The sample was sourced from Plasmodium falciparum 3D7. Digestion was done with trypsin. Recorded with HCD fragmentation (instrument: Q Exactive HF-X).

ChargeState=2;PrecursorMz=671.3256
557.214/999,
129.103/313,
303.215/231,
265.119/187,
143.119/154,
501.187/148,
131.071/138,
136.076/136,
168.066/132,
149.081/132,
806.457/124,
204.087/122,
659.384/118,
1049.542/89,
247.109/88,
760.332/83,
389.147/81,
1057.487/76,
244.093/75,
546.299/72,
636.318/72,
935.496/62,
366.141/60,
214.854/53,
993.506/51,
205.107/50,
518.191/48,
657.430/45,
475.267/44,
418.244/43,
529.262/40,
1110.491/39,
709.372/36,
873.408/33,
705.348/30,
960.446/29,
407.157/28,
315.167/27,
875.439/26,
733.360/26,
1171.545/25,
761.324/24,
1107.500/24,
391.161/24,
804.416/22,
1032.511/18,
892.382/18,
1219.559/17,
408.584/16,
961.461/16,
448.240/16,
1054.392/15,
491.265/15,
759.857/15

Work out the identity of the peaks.
y2 +KR = 303.215, y3 +D = 418.244, y4 +Q = 546.299, y5 +L = 659.384, y6 +F = 806.457, y7 +E = 935.496, y8 +N = 1049.542, b3 +EYN = 407.157, y8-NH3 = 1032.511, b3-H2O = 389.147, b4-H2O = 518.191, a2 = 265.119, internal-NEF = 391.161, Y immonium = 136.076

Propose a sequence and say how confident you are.
EYNEFLQDKR
Confidence in the match: confident, 99%

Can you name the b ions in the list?
b3.

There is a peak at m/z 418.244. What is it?
m/z: 418.244 | Ion: y3 | Description: the last 3 residues (DKR), charge 1+

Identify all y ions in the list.
y2, y3, y4, y5, y6, y7 and y8.

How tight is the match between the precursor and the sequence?
The computed m/z is 671.3253; the error is therefore +0.4 ppm.